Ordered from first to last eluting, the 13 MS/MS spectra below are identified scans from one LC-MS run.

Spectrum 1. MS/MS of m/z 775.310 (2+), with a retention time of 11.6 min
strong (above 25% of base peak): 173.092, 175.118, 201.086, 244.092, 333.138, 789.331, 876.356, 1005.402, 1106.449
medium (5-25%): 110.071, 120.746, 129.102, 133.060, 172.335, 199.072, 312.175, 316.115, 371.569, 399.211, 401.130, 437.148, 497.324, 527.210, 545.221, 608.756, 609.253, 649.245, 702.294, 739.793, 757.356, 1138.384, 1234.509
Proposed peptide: AEDQTESSC[+71.0371]ESHR (good, 90%)
Peak assignments: 110.07 (Imm-H) | 173.09 (a2) | 175.12 (y1) | 201.09 (b2) | 244.09 (int DQ) | 312.18 (y2) | 316.12 (b3) | 399.21 (y3) | 527.21 (b5-H2O) | 545.22 (b5) | 608.76 (y10-H2O^2) | 609.25 (y10-NH3^2) | 702.29 (y5) | 739.79 (y12^2) | 789.33 (y6) | 876.36 (y7) | 1005.40 (y8) | 1106.45 (y9) | 1234.51 (y10)

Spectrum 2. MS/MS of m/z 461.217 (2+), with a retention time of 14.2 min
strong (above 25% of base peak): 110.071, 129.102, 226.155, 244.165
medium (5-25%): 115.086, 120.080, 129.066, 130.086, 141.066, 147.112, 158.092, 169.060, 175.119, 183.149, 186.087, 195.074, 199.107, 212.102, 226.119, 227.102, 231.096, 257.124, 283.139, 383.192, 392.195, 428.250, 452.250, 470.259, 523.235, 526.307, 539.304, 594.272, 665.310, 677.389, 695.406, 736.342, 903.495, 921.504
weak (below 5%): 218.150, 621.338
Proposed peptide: ANAAAMC[+71.0371]AK (good, 90%)
Peak assignments: 129.10 (y1-H2O) | 130.09 (y1-NH3) | 147.11 (y1) | 158.09 (a2) | 169.06 (b2-NH3) | 186.09 (b2) | 218.15 (y2) | 257.12 (b3) | 392.20 (y3) | 523.24 (y4) | 594.27 (y5) | 665.31 (y6) | 736.34 (y7)

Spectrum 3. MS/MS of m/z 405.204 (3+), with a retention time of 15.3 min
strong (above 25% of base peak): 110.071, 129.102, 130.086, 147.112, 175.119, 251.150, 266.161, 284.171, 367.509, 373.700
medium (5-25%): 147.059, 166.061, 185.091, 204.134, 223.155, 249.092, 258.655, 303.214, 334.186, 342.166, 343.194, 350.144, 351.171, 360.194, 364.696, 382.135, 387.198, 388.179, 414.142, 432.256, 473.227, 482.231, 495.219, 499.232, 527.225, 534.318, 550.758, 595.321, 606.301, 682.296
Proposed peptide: LHEDLC[+71.0371]EKR (good, 90%)
Peak assignments: 110.07 (Imm-H) | 175.12 (y1) | 223.16 (a2) | 251.15 (b2) | 303.21 (y2) | 360.19 (y5^2) | 367.51 (y8^3) | 382.14 (int HED) | 432.26 (y3) | 473.23 (y7-H2O^2) | 482.23 (y7^2) | 495.22 (b4) | 550.76 (y8^2) | 606.30 (y4)

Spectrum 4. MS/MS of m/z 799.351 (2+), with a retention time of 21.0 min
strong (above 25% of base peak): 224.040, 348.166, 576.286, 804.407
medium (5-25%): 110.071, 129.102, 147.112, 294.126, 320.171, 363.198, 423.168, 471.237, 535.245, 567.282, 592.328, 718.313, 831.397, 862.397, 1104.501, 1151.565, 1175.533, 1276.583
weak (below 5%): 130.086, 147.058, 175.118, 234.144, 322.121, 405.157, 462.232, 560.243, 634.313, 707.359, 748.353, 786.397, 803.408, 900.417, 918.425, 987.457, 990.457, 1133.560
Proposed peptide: C[+71.0371]FTANQNNVGDTSR (good, 90%)
Peak assignments: 147.06 (a1) | 175.12 (y1) | 294.13 (a2) | 322.12 (b2) | 363.20 (y3) | 405.16 (b3-H2O) | 423.17 (b3) | 535.25 (y5) | 634.31 (y6) | 748.35 (y7) | 862.40 (y8) | 990.46 (y9) | 1104.50 (y10) | 1175.53 (y11) | 1276.58 (y12)

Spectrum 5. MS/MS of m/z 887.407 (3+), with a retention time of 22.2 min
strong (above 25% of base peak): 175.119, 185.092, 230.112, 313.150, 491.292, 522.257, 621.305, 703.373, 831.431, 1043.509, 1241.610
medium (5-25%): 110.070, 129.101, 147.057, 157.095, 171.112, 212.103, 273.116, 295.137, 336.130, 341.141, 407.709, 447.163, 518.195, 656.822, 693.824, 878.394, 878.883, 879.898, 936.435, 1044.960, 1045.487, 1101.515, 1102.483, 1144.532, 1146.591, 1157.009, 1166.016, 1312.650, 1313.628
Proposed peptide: GATTQNSEIC[+71.0371]SGQAPTPDQPDTSKR (good, 90%)
Peak assignments: 175.12 (y1) | 212.10 (b3-H2O) | 230.11 (b3) | 273.12 (int SGQ) | 313.15 (b4-H2O) | 407.71 (y7-NH3^2) | 447.16 (int C[+71.0371]SGQ) | 491.29 (y4) | 522.26 (y9^2) | 621.31 (y11^2) | 656.82 (y12^2) | 703.37 (y6) | 831.43 (y7) | 879.90 (y16^2) | 936.44 (y17^2) | 1043.51 (y9) | 1101.52 (y20^2) | 1157.01 (y21-NH3^2) | 1241.61 (y11) | 1312.65 (y12)

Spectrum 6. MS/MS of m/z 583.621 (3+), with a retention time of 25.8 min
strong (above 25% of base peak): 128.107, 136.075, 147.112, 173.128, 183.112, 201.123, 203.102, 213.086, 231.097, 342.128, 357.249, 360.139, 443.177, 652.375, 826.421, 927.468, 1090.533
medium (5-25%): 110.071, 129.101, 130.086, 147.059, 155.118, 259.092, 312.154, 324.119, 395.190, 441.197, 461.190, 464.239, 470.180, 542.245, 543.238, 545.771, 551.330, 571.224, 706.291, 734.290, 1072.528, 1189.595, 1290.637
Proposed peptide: VTEETVYTC[+71.0371]TGHPLK (good, 90%)
Peak assignments: 110.07 (Imm-H) | 129.10 (y1-H2O) | 130.09 (y1-NH3) | 136.08 (Imm-Y) | 147.11 (y1) | 173.13 (a2) | 183.11 (b2-H2O) | 201.12 (b2) | 203.10 (int TE-CO) | 213.09 (int TE-H2O) | 231.10 (int TE) | 259.09 (int EE) | 312.15 (b3-H2O) | 342.13 (int TEE-H2O) | 357.25 (y3) | 360.14 (int TEE) | 441.20 (b4-H2O) | 461.19 (int TEET) | 464.24 (y8^2) | 470.18 (int C[+71.0371]TGH) | 542.25 (b5-H2O) | 545.77 (y9^2) | 551.33 (y5) | 652.38 (y6) | 826.42 (y7) | 927.47 (y8) | 1072.53 (y9-H2O) | 1090.53 (y9) | 1189.60 (y10) | 1290.64 (y11)

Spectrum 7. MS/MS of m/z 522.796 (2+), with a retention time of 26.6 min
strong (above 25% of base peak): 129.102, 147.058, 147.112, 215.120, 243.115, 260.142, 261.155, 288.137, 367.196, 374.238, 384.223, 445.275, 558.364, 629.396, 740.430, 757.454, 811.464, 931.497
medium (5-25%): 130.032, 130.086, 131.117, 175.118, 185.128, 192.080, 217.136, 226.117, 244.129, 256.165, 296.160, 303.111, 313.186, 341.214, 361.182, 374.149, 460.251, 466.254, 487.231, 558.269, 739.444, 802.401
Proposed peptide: LC[+71.0371]QALAINK (good, 90%)
Peak assignments: 129.10 (y1-H2O) | 130.09 (y1-NH3) | 147.11 (y1) | 185.13 (int AL) | 244.13 (y2-NH3) | 256.17 (int ALA) | 260.14 (a2) | 261.16 (y2) | 288.14 (b2) | 303.11 (int C[+71.0371]Q) | 313.19 (int QAL) | 374.15 (int C[+71.0371]QA) | 374.24 (y3) | 384.22 (int QALA) | 445.28 (y4) | 466.25 (y8^2) | 487.23 (b4) | 558.36 (y5) | 629.40 (y6) | 740.43 (y7-NH3) | 757.45 (y7) | 931.50 (y8)

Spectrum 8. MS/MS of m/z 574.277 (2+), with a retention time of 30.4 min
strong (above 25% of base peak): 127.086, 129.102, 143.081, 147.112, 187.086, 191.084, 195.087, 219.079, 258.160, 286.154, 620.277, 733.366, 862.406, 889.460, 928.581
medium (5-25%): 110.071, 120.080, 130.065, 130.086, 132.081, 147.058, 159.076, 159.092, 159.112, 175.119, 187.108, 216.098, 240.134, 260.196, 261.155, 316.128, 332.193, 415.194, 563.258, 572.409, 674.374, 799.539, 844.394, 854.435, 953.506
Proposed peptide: VWELGGC[+71.0371]ANK (good, 90%)
Peak assignments: 129.10 (y1-H2O) | 130.09 (y1-NH3) | 147.11 (y1) | 159.09 (Imm-W) | 258.16 (a2) | 261.16 (y2) | 286.15 (b2) | 332.19 (y3) | 415.19 (b3) | 563.26 (y5) | 620.28 (y6) | 733.37 (y7) | 844.39 (y8-H2O) | 862.41 (y8)

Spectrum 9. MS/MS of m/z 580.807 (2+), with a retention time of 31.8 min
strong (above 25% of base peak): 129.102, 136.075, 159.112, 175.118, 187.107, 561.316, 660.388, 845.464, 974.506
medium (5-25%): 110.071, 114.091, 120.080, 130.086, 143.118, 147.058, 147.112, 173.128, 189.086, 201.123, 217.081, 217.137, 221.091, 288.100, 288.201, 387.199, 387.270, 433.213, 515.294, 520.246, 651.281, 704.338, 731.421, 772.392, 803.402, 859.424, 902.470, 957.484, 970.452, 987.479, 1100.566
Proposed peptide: SVENAVC[+71.0371]VLR (good, 90%)
Peak assignments: 159.11 (a2) | 175.12 (y1) | 187.11 (b2) | 288.20 (y2) | 387.27 (y3) | 561.32 (y4) | 660.39 (y5) | 731.42 (y6) | 845.46 (y7) | 957.48 (y8-NH3) | 974.51 (y8)
Probably co-isolated: YGISSMIQSQEKPDR, charge 3, m/z 580.29; its peaks: 221.09 (b2) | 387.20 (y3) | 515.29 (y4) | 772.39 (y6) | 859.42 (y7) | 987.48 (y8) | 1100.57 (y9)

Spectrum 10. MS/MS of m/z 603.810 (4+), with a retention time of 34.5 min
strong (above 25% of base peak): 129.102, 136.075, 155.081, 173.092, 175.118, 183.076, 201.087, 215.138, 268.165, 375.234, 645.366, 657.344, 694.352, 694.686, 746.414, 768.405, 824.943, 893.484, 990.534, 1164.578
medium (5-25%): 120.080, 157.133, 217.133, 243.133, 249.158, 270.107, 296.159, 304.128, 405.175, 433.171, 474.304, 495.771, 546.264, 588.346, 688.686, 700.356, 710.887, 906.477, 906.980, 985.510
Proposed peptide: EAIEGTYIDKKC[+71.0371]PFTGNVSIR (good, 90%)
Peak assignments: 120.08 (Imm-F) | 136.08 (Imm-Y) | 173.09 (a2) | 175.12 (y1) | 183.08 (b2-H2O) | 201.09 (b2) | 215.14 (int IE-CO) | 243.13 (int IE) | 296.16 (b3-H2O) | 375.23 (y3) | 474.30 (y4) | 495.77 (y9^2) | 588.35 (y5) | 645.37 (y6) | 657.34 (y17^3) | 700.36 (y18^3) | 710.89 (y12^2) | 746.41 (y7) | 768.41 (y13^2) | 824.94 (y14^2) | 893.48 (y8) | 906.48 (y15^2) | 906.98 (y15^2 isotope) | 985.51 (y17^2) | 990.53 (y9) | 1164.58 (y10)

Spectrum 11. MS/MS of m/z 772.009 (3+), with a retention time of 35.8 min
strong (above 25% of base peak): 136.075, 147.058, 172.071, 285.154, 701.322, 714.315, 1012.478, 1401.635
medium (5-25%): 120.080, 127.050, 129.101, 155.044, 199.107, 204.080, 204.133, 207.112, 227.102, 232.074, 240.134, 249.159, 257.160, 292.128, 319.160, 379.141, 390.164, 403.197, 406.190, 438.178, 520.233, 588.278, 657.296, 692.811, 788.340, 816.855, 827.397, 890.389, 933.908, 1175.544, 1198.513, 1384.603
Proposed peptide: GNLYSFGC[+71.0371]PEYGQLGHNSDGK (good, 90%)
Peak assignments: 120.08 (Imm-F) | 129.10 (y1-H2O) | 136.08 (Imm-Y) | 155.04 (b2-NH3) | 172.07 (b2) | 199.11 (int PE-CO) | 204.08 (int GC[+71.0371]-CO) | 204.13 (y2) | 227.10 (int PE) | 232.07 (int GC[+71.0371]) | 257.16 (a3) | 285.15 (b3) | 292.13 (int SFG) | 319.16 (y3) | 379.14 (int FGC[+71.0371]) | 390.16 (int PEY) | 406.19 (y4) | 520.23 (y5) | 588.28 (y11^2) | 657.30 (y6) | 692.81 (y13-NH3^2) | 701.32 (y13^2) | 714.32 (y7) | 788.34 (y14^2) | 816.86 (y15^2) | 827.40 (y8) | 890.39 (y16^2) | 933.91 (y17^2) | 1012.48 (y10) | 1175.54 (y11) | 1384.60 (y13-NH3) | 1401.64 (y13)

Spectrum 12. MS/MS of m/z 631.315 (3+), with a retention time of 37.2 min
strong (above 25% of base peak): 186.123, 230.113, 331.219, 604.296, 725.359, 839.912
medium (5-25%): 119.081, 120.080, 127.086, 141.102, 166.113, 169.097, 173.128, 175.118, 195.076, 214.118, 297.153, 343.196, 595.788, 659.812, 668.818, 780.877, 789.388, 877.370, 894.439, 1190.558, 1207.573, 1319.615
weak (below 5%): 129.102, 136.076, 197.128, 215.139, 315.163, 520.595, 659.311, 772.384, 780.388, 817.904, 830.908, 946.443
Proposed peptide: NVTQIEPFC[+71.0371]LETDRR (good, 90%)
Peak assignments: 120.08 (Imm-F) | 166.11 (y2^2) | 175.12 (y1) | 186.12 (a2) | 214.12 (b2) | 230.11 (int TQ) | 297.15 (b3-H2O) | 315.16 (b3) | 331.22 (y2) | 343.20 (int TQI) | 595.79 (y9-NH3^2) | 604.30 (y9^2) | 659.31 (y5-NH3) | 659.81 (y10-H2O^2) | 668.82 (y10^2) | 725.36 (y11^2) | 780.39 (y12-H2O^2) | 780.88 (y12-NH3^2) | 789.39 (y12^2) | 830.91 (y13-H2O^2) | 839.91 (y13^2) | 946.44 (y7-NH3) | 1190.56 (y9-NH3)

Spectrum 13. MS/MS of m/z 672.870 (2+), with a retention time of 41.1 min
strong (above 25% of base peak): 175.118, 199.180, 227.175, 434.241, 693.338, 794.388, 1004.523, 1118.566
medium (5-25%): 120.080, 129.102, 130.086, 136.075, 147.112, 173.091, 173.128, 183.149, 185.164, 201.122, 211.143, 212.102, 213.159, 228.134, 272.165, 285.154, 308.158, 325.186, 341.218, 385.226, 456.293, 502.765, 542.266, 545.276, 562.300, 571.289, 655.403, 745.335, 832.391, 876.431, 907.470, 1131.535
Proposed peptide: IINPITMQC[+71.0371]IK (good, 90%)
Peak assignments: 129.10 (y1-H2O) | 130.09 (y1-NH3) | 147.11 (y1) | 183.15 (int PI-CO) | 199.18 (a2) | 211.14 (int PI) | 212.10 (int NP) | 227.18 (b2) | 228.13 (int IN) | 325.19 (int INP) | 341.22 (b3) | 434.24 (y3) | 502.77 (y8^2) | 545.28 (y4-NH3) | 562.30 (y4) | 571.29 (int PITMQ) | 693.34 (y5) | 745.34 (int PITMQC[+71.0371]) | 794.39 (y6) | 907.47 (y7) | 1004.52 (y8) | 1118.57 (y9)

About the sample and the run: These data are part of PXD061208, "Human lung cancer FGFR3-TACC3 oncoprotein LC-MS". In terms of species, the sample is from Homo sapiens. Experimental condition: strain: A549; material: cell lysate immunoprecipitate; genotype: FGFR3 overexpression; extract: anti-FLAG immunoprecipitation. Proteolytic enzyme: trypsin. The peptide ions were fragmented by HCD; the mass spectrometer was Orbitrap Exploris 480.